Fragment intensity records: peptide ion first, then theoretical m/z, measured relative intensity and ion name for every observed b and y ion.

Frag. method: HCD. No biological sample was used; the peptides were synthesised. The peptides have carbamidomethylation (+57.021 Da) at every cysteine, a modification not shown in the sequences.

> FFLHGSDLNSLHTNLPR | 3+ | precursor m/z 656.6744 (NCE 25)
175.119 7 y1
272.172 14 y2
295.144 39 b2
369.206 33 y6++
385.256 2 y3
408.228 7 b3
425.748 4 y7++
469.264 11 y8++
499.299 14 y4
516.251 3 b9++
526.286 5 y9++
545.287 22 b4
559.767 6 b10++
582.828 18 y10++
600.346 36 y5
602.309 8 b5
640.341 4 y11++
683.857 16 y12++
684.838 20 b12++
712.368 100 y13++
735.362 8 b13++
737.405 61 y6
780.898 82 y14++
804.367 14 b7
837.440 34 y15++
848.926 6 b15++
850.489 3 y7
910.974 5 y16++
917.452 4 b8
937.521 5 y8
1051.564 3 y9
1118.526 9 b10
1231.611 5 b11

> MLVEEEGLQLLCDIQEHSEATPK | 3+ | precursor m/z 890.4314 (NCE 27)
147.113 1 y1
244.166 28 y2
245.132 100 b2
344.200 26 b3
345.213 10 y3
385.196 1 y7++
416.250 4 y4
473.243 12 b4
513.746 1 y9++
545.293 3 y5
570.288 3 y10++
602.285 7 b5
627.802 3 y11++
707.817 12 y12++
731.328 5 b6
764.359 18 y13++
769.384 7 y7
788.349 3 b7
820.901 19 y14++
884.930 19 y15++
898.427 8 y8
901.434 4 b8
941.472 9 y16++
969.983 40 y17++
1026.485 11 y9
1029.492 3 b9
1034.504 27 y18++
1099.026 30 y19++
1139.569 5 y10
1142.576 3 b10
1163.547 46 y20++
1213.081 39 y21++
1213.564 52 b21++
1254.596 5 y11
1269.623 4 y22++
1414.627 12 y12
1527.711 7 y13
1640.795 3 y14
1768.853 1 y15

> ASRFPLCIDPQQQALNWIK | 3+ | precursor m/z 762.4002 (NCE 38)
147.113 27 y1
159.076 2 b2
260.197 18 y2
280.153 9 b5++
315.178 28 b3
336.695 8 b6++
416.710 12 b7++
446.276 12 y3
462.246 19 b4
530.766 1 b9++
559.299 2 b5
560.319 25 y4
613.338 9 y10++
672.383 51 b6
673.403 30 y5
744.440 22 y6
832.413 36 b7
872.499 13 y7
945.497 10 b8
1000.557 14 y8
1060.524 100 b9
1225.669 13 y10
1285.636 4 b11
1340.696 2 y11

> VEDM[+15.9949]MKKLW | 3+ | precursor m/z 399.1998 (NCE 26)
205.097 18 y1
229.118 6 b2
318.181 5 y2
426.727 9 y6++
446.276 3 y3
484.241 38 y7++
548.762 100 y8++
574.371 3 y4
705.412 5 y5

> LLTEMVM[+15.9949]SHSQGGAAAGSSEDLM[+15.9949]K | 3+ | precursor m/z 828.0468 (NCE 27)
147.113 5 y1
227.175 47 b2
294.148 6 y2
328.223 10 b3
407.232 7 y3
457.266 6 b4
477.216 3 y9++
522.259 7 y4
665.810 5 b12++
694.321 14 b13++
729.839 17 b14++
738.334 12 y6
765.358 9 b15++
781.349 8 y16++
800.877 7 b16++
824.865 9 y17++
825.366 22 y7
829.387 5 b17++
882.387 65 y8
898.383 25 y18++
916.419 6 b19++
921.442 5 b8
947.917 38 y19++
953.424 42 y9
1013.437 44 y20++
1024.462 27 y10
1077.959 33 y21++
1128.483 100 y22++
1152.520 3 y12
1168.514 5 b23++
1185.025 9 y23++
1209.542 11 y13
1273.592 6 b11
1387.634 5 b13

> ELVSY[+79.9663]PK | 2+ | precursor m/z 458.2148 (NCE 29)
147.113 4 y1
243.134 14 b2
244.166 36 y2
337.151 12 y5++
487.195 14 y3
574.227 100 y4
673.296 67 y5
786.380 2 y6

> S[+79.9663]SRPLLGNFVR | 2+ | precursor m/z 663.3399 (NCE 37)
175.119 38 y1
274.187 2 y2
458.274 8 y8++
536.325 6 y9++
579.841 80 y10++
592.320 16 y5
705.404 14 y6
818.488 8 y7
915.541 100 y8

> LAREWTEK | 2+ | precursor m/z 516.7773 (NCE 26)
147.113 59 y1
185.128 2 b2
276.155 18 y2
341.230 3 b3
377.203 7 y3
379.203 3 b6++
424.717 2 y6++
443.725 3 b7++
460.235 7 y7++
470.272 11 b4
563.282 7 y4
656.352 19 b5
692.325 2 y5
757.399 38 b6
848.426 3 y6
886.442 100 b7
919.463 2 y7

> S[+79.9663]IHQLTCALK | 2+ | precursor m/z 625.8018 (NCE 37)
147.113 100 y1
260.197 48 y2
331.234 18 y3
418.149 12 b3
485.761 67 y8++
491.265 28 y4
542.303 3 y9++
546.207 6 b4
592.312 40 y5
659.291 5 b5
705.396 55 y6
760.339 3 b6
833.455 59 y7
920.370 3 b7
970.514 14 y8
991.407 3 b8

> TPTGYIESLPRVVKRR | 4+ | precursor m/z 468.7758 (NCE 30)
175.119 19 y1
199.108 44 b2
300.155 4 b3
304.207 1 y7+++
357.177 2 b4
370.912 27 y9+++
413.926 12 y10+++
451.621 41 y11+++
455.806 17 y7++
505.975 35 y12+++
512.349 5 y8++
520.240 3 b5
524.983 93 y13+++
555.865 36 y9++
558.665 100 y14+++
591.016 23 y15+++
620.386 60 y10++
633.324 2 b6
676.928 40 y11++
758.460 8 y12++
786.970 14 y13++
837.494 5 y14++

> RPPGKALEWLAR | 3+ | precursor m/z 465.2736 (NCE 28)
175.119 11 y1
246.156 17 y2
254.161 7 b2
268.669 3 b5++
273.163 3 y4++
304.187 24 b6++
337.685 1 y5++
359.240 31 y3
360.729 30 b7++
394.227 6 y6++
408.235 18 b4
425.251 25 b8++
429.745 2 y7++
493.793 2 y8++
518.290 13 b9++
536.330 41 b5
545.319 100 y4
570.830 7 y10++
574.832 5 b10++
607.367 29 b6
610.351 3 b11++
619.356 30 y11++
674.362 85 y5
720.452 6 b7
787.446 29 y6
849.494 7 b8
858.483 16 y7
1140.652 2 y10

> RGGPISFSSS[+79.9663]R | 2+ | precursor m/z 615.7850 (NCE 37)
175.119 50 y1
214.130 9 b2
271.151 14 b3
284.664 4 b6++
368.204 5 b4
401.714 6 b8++
481.288 45 b5
568.320 71 b6
715.389 58 b7
802.421 100 b8
889.453 31 b9

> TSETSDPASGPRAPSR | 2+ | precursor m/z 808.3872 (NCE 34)
175.119 3 y1
189.087 1 b2
318.130 1 b3
359.204 2 y3
430.241 2 y4
498.273 100 y10++
649.826 2 y13++
995.538 2 y10